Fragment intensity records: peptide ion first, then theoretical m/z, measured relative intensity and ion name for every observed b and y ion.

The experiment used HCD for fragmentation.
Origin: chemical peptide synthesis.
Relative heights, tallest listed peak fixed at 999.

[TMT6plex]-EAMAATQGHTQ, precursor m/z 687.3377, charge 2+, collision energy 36
147.076 110 y1
248.124 350 y2
359.213 290 b1
385.183 240 y3
430.250 260 b2
442.204 140 y4
561.290 410 b3
563.779 420 b9++
570.263 50 y5
614.303 639 b10++
632.328 649 b4
671.311 40 y6
703.365 799 b5
742.348 30 y7
804.412 480 b6
813.385 20 y8
932.471 430 b7
944.425 20 y9
989.492 999 b8
1015.463 20 y10
1126.551 30 b9

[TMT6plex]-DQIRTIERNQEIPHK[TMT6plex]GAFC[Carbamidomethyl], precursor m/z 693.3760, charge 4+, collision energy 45
179.048 589 y1
326.117 100 y2
345.197 999 b1
371.724 110 b4++
414.577 60 b8+++
422.248 80 b5++
452.591 60 b9+++
473.256 440 b2
474.750 40 y6++
478.790 90 b6++
538.292 180 b11+++
543.311 190 b7++
586.340 170 b3
608.337 60 b13+++
654.024 30 b14+++
678.383 210 b9++
742.413 90 b10++
806.934 120 b11++
811.433 150 y5
843.441 90 y12++
948.492 60 y6
980.532 40 b14++
1045.545 80 y7
1085.615 30 b7

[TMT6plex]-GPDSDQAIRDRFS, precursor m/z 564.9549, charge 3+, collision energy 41
106.050 70 y1
253.118 90 y2
287.192 480 b1
340.677 20 y5++
384.244 20 b2
397.219 20 y6++
409.219 420 y3
432.738 50 y7++
496.767 919 y8++
499.271 999 b3
524.246 160 y4
554.281 160 y9++
585.309 80 b9++
586.303 310 b4
597.797 300 y10++
642.823 150 b10++
655.310 20 y11++
701.330 779 b5
703.837 50 y12++
829.389 120 b6
900.426 80 b7

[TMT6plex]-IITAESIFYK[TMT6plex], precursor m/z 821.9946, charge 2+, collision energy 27
343.254 999 b1
376.276 529 y1
456.338 759 b2
539.339 330 y2
557.386 330 b3
628.423 250 b4
686.407 500 y3
757.466 410 b5
799.492 300 y4
844.498 250 b6
886.524 430 y5
957.582 230 b7
1015.566 220 y6
1086.603 250 y7
1104.650 170 b8
1187.651 380 y8
1267.714 90 b9
1300.735 490 y9

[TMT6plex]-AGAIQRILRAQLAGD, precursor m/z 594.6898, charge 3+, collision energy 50
134.045 340 y1
191.066 280 y2
262.103 30 y3
301.207 170 b1
358.229 330 b2
413.758 270 b6++
429.266 999 b3
470.301 120 b7++
526.843 140 b8++
542.350 370 b4
640.412 240 b10++
670.409 100 b5
704.441 60 b11++
843.468 70 y8
956.552 80 y9

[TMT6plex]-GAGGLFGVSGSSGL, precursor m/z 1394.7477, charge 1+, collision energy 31
276.155 10 y3
287.192 120 b1
358.229 230 b2
363.187 10 y4
415.250 150 b3
420.209 20 y5
472.272 360 b4
507.241 80 y6
585.356 819 b5
606.309 20 y7
663.331 30 y8
732.424 789 b6
789.446 999 b7
810.399 60 y9
888.514 969 b8
975.546 420 b9
1032.568 210 b10
1037.526 20 y12
1108.563 10 y13
1119.600 270 b11
1206.632 170 b12
1263.653 130 b13

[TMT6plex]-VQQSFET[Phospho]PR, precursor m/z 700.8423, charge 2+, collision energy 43
175.119 400 y1
272.172 999 y2
329.239 280 b1
457.297 240 b2
585.356 170 b3
672.388 230 b4
819.456 90 b5
948.499 70 b6

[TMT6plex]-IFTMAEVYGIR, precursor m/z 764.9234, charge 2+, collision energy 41
175.119 999 y1
288.203 40 y2
343.254 879 b1
345.224 70 y3
490.323 250 b2
508.288 120 y4
591.370 300 b3
607.356 320 y5
722.411 250 b4
736.399 70 y6
793.448 330 b5
807.436 130 y7
922.491 559 b6
938.476 130 y8
1021.559 180 b7
1039.524 160 y9
1186.593 350 y10
1241.644 60 b9

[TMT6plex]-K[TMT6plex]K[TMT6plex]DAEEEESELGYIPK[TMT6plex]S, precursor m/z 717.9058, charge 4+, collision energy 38
280.684 120 y3++
337.226 10 y4++
353.909 30 b3+++
420.602 10 b5+++
463.308 120 y2
463.617 10 b6+++
506.631 40 b7+++
530.360 160 b3++
549.645 100 b8+++
560.361 999 y3
578.656 90 b9+++
587.428 10 b1
621.670 220 b10+++
630.400 40 b5++
659.365 40 b11+++
673.445 80 y4
678.372 50 b12+++
694.921 50 b6++
759.443 70 b7++
823.964 110 b8++
836.508 20 y5
867.480 100 b9++
893.529 50 y6
932.001 280 b10++
988.543 80 b11++
1017.054 250 b12++
1059.713 10 b3
1098.586 20 b13++

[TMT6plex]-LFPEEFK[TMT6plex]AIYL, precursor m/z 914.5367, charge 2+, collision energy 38
295.165 40 y2
343.254 999 b1
490.323 699 b2
675.397 310 b7++
710.916 430 b8++
716.418 70 b4
767.458 260 b9++
836.544 90 y5
845.461 90 b5
848.989 100 b10++
983.613 60 y6
992.529 50 b6
1112.655 40 y7
1241.698 20 y8
1338.751 190 y9
1349.787 20 b7
1485.819 50 y10

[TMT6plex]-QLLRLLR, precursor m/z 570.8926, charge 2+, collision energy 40
175.119 999 y1
288.203 100 y2
358.229 460 b1
370.753 320 b4++
401.287 370 y3
427.295 40 b5++
471.313 430 b2
483.837 50 b6++
584.397 230 b3
670.472 50 y5
740.498 120 b4
783.556 80 y6
853.582 80 b5

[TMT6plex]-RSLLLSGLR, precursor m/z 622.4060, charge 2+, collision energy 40
175.119 999 y1
288.203 50 y2
350.239 60 b4++
386.258 200 y7++
406.781 40 b5++
432.257 70 y4
450.297 80 b6++
478.808 150 b7++
535.350 70 b8++
586.387 50 b3
658.425 30 y6
699.471 100 b4
771.509 60 y7
812.556 60 b5
858.541 330 y8
899.588 60 b6
956.609 130 b7

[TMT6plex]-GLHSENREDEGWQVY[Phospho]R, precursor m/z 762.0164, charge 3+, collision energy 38
175.119 809 y1
269.171 150 b3++
287.192 180 b1
377.208 150 b5++
400.276 350 b2
418.149 250 y2
434.230 90 b6++
512.280 180 b7++
517.217 210 y3
537.335 250 b3
576.802 120 b8++
624.367 130 b4
634.315 999 b9++
645.276 110 y4
698.836 260 b10++
727.347 290 b11++
753.409 270 b5
766.320 300 y11++
820.387 290 b12++
831.355 150 y5
874.357 120 y13++
884.416 490 b13++
888.376 410 y6
933.950 140 b14++
1017.419 280 y7
1132.446 160 y8